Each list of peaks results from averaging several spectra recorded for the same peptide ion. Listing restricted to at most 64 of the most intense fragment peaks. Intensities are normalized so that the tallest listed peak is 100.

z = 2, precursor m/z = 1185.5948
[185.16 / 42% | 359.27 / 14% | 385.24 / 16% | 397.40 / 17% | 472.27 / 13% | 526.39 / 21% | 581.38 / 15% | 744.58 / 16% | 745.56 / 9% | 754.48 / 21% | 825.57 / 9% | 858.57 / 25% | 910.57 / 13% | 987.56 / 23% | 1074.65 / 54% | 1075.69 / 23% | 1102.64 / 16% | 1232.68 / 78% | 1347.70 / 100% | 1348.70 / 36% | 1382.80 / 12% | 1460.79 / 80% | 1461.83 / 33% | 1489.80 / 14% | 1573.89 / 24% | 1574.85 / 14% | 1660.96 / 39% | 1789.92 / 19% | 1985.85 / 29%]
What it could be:
#1 ALAEPVESLLDSASEDTWPAIR (confident, 99%)
Mods: none
Theoretical neutral mass: 2369.1751 Da
Residues whose order the peaks leave open: A1-L2, A3-E4, P5-V6, S12-A13, D16-P19, A20-R22
Interpreted peaks:
[185.16 / 42% (b2) | 359.27 / 14% (y3) | 385.24 / 16% (b4) | 397.40 / 17% (none) | 472.27 / 13% (none) | 526.39 / 21% (none) | 581.38 / 15% (b6) | 744.58 / 16% (none) | 745.56 / 9% (none) | 754.48 / 21% (none) | 825.57 / 9% (none) | 858.57 / 25% (y7) | 910.57 / 13% (b9) | 987.56 / 23% (y8) | 1074.65 / 54% (y9) | 1075.69 / 23% (y9 13C) | 1102.64 / 16% (none) | 1232.68 / 78% (y11) | 1347.70 / 100% (y12) | 1348.70 / 36% (y12 13C) | 1382.80 / 12% (none) | 1460.79 / 80% (y13) | 1461.83 / 33% (y13 13C) | 1489.80 / 14% (none) | 1573.89 / 24% (y14) | 1574.85 / 14% (y14 13C) | 1660.96 / 39% (y15) | 1789.92 / 19% (y16) | 1985.85 / 29% (none)]

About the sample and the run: The biological source of the sample is Zea mays. Fragmentation used: HCD. Expect fragment mass errors of up to 0.5 m/z.